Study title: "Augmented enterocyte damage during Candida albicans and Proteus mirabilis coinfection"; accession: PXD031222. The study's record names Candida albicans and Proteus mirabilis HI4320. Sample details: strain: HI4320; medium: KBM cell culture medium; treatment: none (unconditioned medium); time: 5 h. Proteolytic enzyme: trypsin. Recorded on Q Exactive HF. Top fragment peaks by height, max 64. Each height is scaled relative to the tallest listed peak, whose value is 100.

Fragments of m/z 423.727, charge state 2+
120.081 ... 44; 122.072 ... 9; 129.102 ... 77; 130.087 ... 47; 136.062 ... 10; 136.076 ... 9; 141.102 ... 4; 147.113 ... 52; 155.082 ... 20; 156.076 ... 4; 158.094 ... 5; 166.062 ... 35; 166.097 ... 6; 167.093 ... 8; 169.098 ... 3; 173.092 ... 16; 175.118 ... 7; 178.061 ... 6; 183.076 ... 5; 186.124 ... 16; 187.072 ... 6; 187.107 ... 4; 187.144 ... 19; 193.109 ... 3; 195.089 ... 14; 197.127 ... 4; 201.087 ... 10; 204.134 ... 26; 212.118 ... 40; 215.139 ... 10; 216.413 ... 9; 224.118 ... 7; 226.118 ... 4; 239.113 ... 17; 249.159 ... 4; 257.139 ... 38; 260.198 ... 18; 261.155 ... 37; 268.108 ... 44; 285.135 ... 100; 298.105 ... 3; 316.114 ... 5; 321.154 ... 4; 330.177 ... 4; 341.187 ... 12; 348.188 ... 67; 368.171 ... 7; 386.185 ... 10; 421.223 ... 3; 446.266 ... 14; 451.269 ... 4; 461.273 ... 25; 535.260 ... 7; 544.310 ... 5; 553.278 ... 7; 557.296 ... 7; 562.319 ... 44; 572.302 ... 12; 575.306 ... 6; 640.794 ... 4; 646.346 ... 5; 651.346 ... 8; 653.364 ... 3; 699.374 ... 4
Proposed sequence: FHTLSGGK
P(correct): 0.99
Modified residues: none
Chemical formula: C38H59N11O11
Calculated monoisotopic mass: 845.4396 Da
Explained intensity: 63%
Backbone bonds with an ion: 7 of 7
Protein: Macrodomain Ori protein (PMI3296, B4F1T7)
Position in protein: 91-98
Order not fixed by the main ion series: none
Annotated peaks:
120.081 ... 44 <immonium F>; 122.072 ... 9 <?>; 129.102 ... 77 <y1-H2O+>; 130.087 ... 47 <y1-NH3+>; 136.062 ... 10 <?>; 136.076 ... 9 <?>; 141.102 ... 4 <?>; 147.113 ... 52 <y1+>; 155.082 ... 20 <?>; 156.076 ... 4 <?>; 158.094 ... 5 <?>; 166.062 ... 35 <?>; 166.097 ... 6 <?>; 167.093 ... 8 <?>; 169.098 ... 3 <?>; 173.092 ... 16 <?>; 175.118 ... 7 <?>; 178.061 ... 6 <?>; 183.076 ... 5 <?>; 186.124 ... 16 <y2-H2O+>; 187.072 ... 6 <?>; 187.107 ... 4 <y2-NH3+>; 187.144 ... 19 <int TL-CO>; 193.109 ... 3 <?>; 195.089 ... 14 <?>; 197.127 ... 4 <int TL-H2O>; 201.087 ... 10 <?>; 204.134 ... 26 <y2+>; 212.118 ... 40 <?>; 215.139 ... 10 <int TL>; 216.413 ... 9 <?>; 224.118 ... 7 <?>; 226.118 ... 4 <?>; 239.113 ... 17 <int HT>; 249.159 ... 4 <?>; 257.139 ... 38 <a2+>; 260.198 ... 18 <?>; 261.155 ... 37 <y3+>; 268.108 ... 44 <?>; 285.135 ... 100 <b2+>; 298.105 ... 3 <?>; 316.114 ... 5 <?>; 321.154 ... 4 <?>; 330.177 ... 4 <y4-H2O+>; 341.187 ... 12 <y7-H2O++>; 348.188 ... 67 <y4+>; 368.171 ... 7 <b3-H2O+>; 386.185 ... 10 <b3+>; 421.223 ... 3 <?>; 446.266 ... 14 <?>; 451.269 ... 4 <?>; 461.273 ... 25 <y5+>; 535.260 ... 7 <?>; 544.310 ... 5 <y6-H2O+>; 553.278 ... 7 <?>; 557.296 ... 7 <?>; 562.319 ... 44 <y6+>; 572.302 ... 12 <?>; 575.306 ... 6 <?>; 640.794 ... 4 <?>; 646.346 ... 5 <?>; 651.346 ... 8 <?>; 653.364 ... 3 <?>; 699.374 ... 4 <y7+>